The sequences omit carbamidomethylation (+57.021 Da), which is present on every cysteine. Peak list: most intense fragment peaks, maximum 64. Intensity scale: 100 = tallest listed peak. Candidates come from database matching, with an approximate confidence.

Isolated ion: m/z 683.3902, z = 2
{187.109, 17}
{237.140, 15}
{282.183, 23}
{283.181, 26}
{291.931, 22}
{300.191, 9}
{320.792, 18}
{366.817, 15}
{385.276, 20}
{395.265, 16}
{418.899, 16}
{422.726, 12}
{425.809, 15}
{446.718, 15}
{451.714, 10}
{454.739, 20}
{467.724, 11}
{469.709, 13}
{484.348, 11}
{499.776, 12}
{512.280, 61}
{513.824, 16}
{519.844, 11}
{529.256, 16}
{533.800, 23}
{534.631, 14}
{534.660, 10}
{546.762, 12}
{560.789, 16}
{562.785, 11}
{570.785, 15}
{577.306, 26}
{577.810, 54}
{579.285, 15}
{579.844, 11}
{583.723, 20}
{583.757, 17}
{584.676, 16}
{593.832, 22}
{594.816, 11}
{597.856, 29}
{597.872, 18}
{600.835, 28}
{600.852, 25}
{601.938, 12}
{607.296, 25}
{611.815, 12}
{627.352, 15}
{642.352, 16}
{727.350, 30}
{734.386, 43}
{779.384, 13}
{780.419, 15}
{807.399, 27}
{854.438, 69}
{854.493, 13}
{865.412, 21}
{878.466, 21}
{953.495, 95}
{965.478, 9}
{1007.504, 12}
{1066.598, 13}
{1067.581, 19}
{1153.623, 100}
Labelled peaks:
512.28 y4
854.44 y7
953.50 y8
1066.60 y9
533.80 y9++
1153.62 y10
577.31 y10++
300.19 b3
854.49 b8
282.18 b3-H2O
395.27 b4-H2O
Sequences that fit:
  LVSIVDNLHVEK: 90%
Modifications: none | Theoretical neutral mass: 1364.7664 Da | Precursor mass error: -0.4 ppm | Matched intensity: 32% | Cleavages seen: 5 of 11 | From protein: MYB binding protein 1a (MYBBP1A, E1BKX3) | Observed mass: 1364.766 Da | Order taken from the database: L1-V2, D6-L8, H9-K12

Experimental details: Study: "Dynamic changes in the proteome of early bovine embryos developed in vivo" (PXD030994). The analysed material came from Bos taurus. Proteolytic enzyme: trypsin. Instrument: timsTOF Pro.